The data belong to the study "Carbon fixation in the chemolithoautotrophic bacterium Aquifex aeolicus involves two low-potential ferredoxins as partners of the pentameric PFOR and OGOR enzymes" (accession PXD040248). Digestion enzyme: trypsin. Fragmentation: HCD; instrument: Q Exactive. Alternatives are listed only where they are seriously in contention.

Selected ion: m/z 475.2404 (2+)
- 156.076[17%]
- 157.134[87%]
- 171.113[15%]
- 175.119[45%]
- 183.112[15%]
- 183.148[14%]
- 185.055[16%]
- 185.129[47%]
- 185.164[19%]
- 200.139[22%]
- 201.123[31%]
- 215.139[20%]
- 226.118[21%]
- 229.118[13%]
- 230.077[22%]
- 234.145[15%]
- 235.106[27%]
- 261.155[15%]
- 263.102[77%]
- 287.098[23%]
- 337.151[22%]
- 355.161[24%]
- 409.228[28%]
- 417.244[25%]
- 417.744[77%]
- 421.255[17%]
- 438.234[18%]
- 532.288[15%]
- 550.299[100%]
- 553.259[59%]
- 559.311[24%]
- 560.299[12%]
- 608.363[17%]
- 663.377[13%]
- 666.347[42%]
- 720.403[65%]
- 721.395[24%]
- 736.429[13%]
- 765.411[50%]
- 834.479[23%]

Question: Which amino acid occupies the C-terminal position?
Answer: Arginine [R].

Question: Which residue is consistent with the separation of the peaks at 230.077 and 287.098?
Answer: Gap of 57.021 observed, consistent with residue mass 57.021 for glycine (G).

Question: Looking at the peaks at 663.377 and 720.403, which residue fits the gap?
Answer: Measured gap 57.026 versus residue mass 57.021: a match to glycine (G).

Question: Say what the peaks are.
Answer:
y1	175.119
y3	421.255
y4	550.299
y5	663.377
y6	720.403
b2	230.077
b3	287.098
y4-H2O	532.288

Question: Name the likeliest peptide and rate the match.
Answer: DNGIEVFR 99%

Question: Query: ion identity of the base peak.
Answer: The ion observed at m/z 550.299 is y4. It represents the last 4 residues (EVFR), charge 1+.